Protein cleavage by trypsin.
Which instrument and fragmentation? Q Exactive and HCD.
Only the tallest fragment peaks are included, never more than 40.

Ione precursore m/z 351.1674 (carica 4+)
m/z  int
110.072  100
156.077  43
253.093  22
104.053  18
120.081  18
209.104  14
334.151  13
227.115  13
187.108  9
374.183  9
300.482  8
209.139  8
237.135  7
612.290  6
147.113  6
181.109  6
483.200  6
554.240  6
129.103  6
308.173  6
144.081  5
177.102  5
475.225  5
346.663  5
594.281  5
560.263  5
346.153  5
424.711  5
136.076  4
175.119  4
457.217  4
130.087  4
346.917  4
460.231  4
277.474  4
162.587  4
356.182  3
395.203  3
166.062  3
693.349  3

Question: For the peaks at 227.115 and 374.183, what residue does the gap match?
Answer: The separation is 147.068, consistent with phenylalanine (F) at residue mass 147.068.

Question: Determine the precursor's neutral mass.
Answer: By the relation M = (m/z − 1.00728) × 4, M is 1400.640 Da.

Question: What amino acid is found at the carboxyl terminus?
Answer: H = histidine.

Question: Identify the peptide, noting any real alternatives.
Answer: HDVMAHVHTFAH - very strong

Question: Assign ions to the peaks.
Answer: 156.077 (y1) | 227.115 (y2) | 374.183 (y3) | 475.225 (y4) | 612.290 (y5) | 356.182 (y6++) | 424.711 (y7++) | 460.231 (y8++) | 253.093 (b2) | 483.200 (b4) | 554.240 (b5) | 346.153 (b6++) | 209.104 (y2-H2O) | 457.217 (y4-H2O) | 594.281 (y5-H2O) | 693.349 (y6-H2O) | 334.151 (b3-H2O) | 346.663 (p-H2O++++) | 209.139 (int. HV-CO) | 237.135 (int. HV) | 308.173 (int. AHV) | 104.053 (Imm-M) | 110.072 (Imm-H) | 120.081 (Imm-F) | 346.917 (p-H2O++++ isotope)

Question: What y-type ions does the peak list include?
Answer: y1, y2, y3, y4, y5, y6, y7 and y8.

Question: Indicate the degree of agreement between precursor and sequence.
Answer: theoretical_mz=351.1675; error=-0.2 ppm.